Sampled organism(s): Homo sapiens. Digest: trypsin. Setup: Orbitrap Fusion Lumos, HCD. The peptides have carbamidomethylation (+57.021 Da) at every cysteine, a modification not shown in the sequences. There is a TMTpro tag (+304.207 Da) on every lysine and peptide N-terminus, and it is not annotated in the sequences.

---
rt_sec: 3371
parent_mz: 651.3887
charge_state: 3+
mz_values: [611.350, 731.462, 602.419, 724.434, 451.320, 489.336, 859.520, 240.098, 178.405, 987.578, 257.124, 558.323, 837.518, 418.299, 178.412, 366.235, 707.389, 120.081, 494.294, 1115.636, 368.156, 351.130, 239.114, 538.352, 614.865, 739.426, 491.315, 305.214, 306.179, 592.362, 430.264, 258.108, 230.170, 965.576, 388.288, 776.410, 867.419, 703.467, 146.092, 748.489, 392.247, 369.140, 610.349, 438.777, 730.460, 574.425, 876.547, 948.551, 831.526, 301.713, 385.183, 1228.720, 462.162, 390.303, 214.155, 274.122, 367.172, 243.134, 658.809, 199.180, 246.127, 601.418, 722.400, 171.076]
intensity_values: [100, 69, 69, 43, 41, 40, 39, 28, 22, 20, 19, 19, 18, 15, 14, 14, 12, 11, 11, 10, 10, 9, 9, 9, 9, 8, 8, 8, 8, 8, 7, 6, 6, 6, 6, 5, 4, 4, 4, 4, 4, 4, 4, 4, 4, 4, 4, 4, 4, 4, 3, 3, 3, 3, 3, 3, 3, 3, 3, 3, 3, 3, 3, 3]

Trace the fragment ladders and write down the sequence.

Precursor m/z 651.3887, charge 3+, neutral mass 1951.144 Da.

y ladder as read from the C-terminus, with water plus a proton (19.018) as the base:
y1 451.320: +432.302 = K(+304.21)
y2 611.350: +160.030 = C(+57.02)
y3 724.434: +113.084 = L/I
y4 837.518: +113.084 = L/I
y5 965.576: +128.058 = Q
Gap between the last y ion and the whole peptide (MH+): 986.58 = a gap that this step does not resolve

b series, N-terminal residue first, counted from a proton (1.007):
b1 418.299: +417.292 = L/I with the terminal +304.21
b2 489.336: +71.037 = A
b3 602.419: +113.083 = L/I
b4 731.462: +129.043 = E
b5 859.520: +128.058 = Q
b6 987.578: +128.058 = Q
b7 1115.636: +128.058 = Q
b8 1228.720: +113.084 = L/I
Last b ion to whole peptide (MH+, less water): 705.42 = a gap that this step does not resolve

Peptide: LALEQQQLICK | calculated mass: 1951.142 Da. The ladders do not distinguish L from I.

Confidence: 99%
Ion assignments: 240.098 internal-EQ-H2O; 243.134 internal-LE; 246.127 internal-IC-CO; 257.124 internal-QQ; 258.108 internal-EQ; 274.122 internal-IC; 305.214 tag ion; 306.179 y_2^2+; 385.183 internal-QQQ; 390.303 a_1; 418.299 b_1; 451.320 y_1; 489.336 b_2; 574.425 a_3; 602.419 b_3; 611.350 y_2; 703.467 a_4; 724.434 y_3; 731.462 b_4; 831.526 a_5; 837.518 y_4; 859.520 b_5; 948.551 y_5-NH3; 965.576 y_5; 987.578 b_6; 1115.636 b_7; 1228.720 b_8